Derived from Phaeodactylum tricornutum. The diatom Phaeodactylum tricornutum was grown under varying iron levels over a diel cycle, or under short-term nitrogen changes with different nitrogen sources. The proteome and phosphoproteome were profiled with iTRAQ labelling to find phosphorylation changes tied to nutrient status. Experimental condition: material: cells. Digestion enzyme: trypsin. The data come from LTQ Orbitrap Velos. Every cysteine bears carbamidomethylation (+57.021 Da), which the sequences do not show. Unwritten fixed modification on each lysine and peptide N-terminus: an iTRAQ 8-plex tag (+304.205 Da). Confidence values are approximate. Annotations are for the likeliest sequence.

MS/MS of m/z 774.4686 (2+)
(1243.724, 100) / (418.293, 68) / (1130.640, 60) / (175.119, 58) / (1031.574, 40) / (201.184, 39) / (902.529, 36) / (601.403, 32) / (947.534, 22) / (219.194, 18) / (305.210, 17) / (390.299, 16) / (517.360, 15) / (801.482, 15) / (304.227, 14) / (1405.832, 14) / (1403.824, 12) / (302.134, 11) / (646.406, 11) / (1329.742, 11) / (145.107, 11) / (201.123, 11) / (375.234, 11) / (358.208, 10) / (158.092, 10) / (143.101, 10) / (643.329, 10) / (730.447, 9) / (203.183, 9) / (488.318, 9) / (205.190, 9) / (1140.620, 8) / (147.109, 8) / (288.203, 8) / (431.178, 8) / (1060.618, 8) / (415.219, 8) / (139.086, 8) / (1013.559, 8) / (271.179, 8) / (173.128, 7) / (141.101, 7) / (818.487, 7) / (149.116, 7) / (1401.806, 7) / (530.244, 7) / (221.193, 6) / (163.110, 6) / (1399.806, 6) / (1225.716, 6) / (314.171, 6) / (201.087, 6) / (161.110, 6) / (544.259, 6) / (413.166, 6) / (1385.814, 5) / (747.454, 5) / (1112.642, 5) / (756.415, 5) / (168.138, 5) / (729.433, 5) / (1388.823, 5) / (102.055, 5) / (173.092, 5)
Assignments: 175.119 y1+ +R, 288.203 y2+ +L, 375.234 y3+ +S, 488.318 y4+ +L, 601.403 y5+ +L, 730.447 y6+ +E, 801.482 y7+ +A, 902.529 y8+ +T, 1031.574 y9+ +E, 1130.640 y10+ +V, 418.293 b1+ +L, 517.360 b2+ +V, 646.406 b3+ +E, 747.454 b4+ +T, 818.487 b5+ +A, 947.534 b6+ +E, 1060.618 b7+ +L, 158.092 y1-NH3+, 271.179 y2-NH3+, 358.208 y3-NH3+, 1013.559 y9-H2O+, 390.299 a1+, 173.092 int(TA), 173.128 int(LS-CO), 201.087 int(AE), 201.123 int(LS), 302.134 int(ETA), 314.171 int(AEL), 415.219 int(TAEL), 431.178 int(ETAE), 102.055 imm(E), 305.210 whole tag
Candidate peptides:
* LVETAELLSLR [0.99]
Chemical formula: C62[13C]7H122N17[15N]O21
Theoretical neutral mass: 1546.9237 Da
Mass error: -0.7 ppm
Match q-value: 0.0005
Organism: Phaeodactylum tricornutum
Neutral mass: 1546.923 Da